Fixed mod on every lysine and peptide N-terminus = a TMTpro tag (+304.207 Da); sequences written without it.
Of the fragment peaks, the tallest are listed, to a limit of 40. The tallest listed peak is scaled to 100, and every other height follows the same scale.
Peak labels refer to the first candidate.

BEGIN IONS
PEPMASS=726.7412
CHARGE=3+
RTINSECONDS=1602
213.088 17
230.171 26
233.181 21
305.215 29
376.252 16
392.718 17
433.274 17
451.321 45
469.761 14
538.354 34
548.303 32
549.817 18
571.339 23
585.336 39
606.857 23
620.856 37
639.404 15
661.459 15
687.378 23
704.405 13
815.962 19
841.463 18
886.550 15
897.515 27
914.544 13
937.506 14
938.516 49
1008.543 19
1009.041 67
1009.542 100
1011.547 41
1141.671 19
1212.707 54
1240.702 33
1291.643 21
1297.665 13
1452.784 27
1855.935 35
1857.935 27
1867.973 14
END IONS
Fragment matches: {"PD internal": 213.09, "intact tag": 305.22, "b(4)-NH3(2+)": 392.72, "b(1)": 433.27, "y(1)": 451.32, "y(6)(2+)": 469.76, "y(2)": 538.35, "b(2)": 548.30, "b(7)(2+)": 549.82, "b(8)(2+)": 585.34, "b(9)(2+)": 620.86, "y(3)": 639.40, "b(3)-NH3": 687.38, "b(3)": 704.41, "y(13)(2+)": 815.96, "y(5)": 841.46, "a(5)": 886.55, "b(5)-NH3": 897.52, "b(5)": 914.54, "y(6)": 938.52, "a(9)": 1212.71, "b(9)": 1240.70, "b(11)": 1452.78}
Sequences that fit:
  QDRPLPSAAPDSTSK: 99%
Monoisotopic mass: 2177.1937 Da
Precursor mass error: +3.7 ppm
Explained intensity: 55%
Protein: Sterol O-acyltransferase 2 (Soat2, O88908)
Location: 77-91
Species: Mus musculus
Measured neutral mass: 2177.202 Da
Order not shown by the fragments: P4-L5, P6-S7

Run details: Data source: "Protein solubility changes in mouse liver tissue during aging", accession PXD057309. Source species: Mus musculus. For digestion, trypsin was used. Recorded with HCD fragmentation (instrument: Orbitrap Exploris 480).